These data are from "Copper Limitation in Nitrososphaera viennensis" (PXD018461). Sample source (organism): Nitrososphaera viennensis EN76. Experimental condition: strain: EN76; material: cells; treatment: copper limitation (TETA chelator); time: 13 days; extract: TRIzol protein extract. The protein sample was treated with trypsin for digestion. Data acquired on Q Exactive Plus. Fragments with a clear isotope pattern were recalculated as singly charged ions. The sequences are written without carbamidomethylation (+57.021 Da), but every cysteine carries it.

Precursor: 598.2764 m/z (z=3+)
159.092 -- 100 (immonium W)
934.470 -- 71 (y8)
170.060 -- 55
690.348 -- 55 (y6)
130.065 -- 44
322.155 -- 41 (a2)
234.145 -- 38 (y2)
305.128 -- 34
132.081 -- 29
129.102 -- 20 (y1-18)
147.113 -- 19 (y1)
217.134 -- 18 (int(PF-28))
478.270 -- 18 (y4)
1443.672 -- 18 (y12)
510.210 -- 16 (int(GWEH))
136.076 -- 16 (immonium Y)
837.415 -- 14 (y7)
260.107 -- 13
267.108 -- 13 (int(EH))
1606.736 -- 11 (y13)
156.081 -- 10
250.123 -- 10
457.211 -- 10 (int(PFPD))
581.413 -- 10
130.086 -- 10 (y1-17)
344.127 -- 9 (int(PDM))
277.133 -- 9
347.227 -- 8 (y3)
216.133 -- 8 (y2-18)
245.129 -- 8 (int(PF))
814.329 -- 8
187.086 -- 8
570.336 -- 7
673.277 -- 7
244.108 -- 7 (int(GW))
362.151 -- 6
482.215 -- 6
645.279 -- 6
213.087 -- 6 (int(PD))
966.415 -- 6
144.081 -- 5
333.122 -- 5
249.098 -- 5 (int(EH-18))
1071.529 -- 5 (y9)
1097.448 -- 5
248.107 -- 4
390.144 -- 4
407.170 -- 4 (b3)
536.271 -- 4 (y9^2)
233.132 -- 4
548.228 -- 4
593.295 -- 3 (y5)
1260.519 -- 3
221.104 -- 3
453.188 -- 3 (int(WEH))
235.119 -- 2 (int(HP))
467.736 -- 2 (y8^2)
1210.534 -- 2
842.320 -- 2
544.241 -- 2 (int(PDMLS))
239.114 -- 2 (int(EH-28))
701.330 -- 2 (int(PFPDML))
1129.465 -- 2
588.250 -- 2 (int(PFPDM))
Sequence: WYGWEHPFPDMLSK
Match confidence: 99%
Could also be: nothing close
Mods: none; Monoisotopic mass: 1791.8079 Da; Precursor error: -0.3 ppm; Cleavages seen: 12 of 13; Precursor neutral mass: 1791.807 Da; Residues whose order the peaks leave open: W4-E5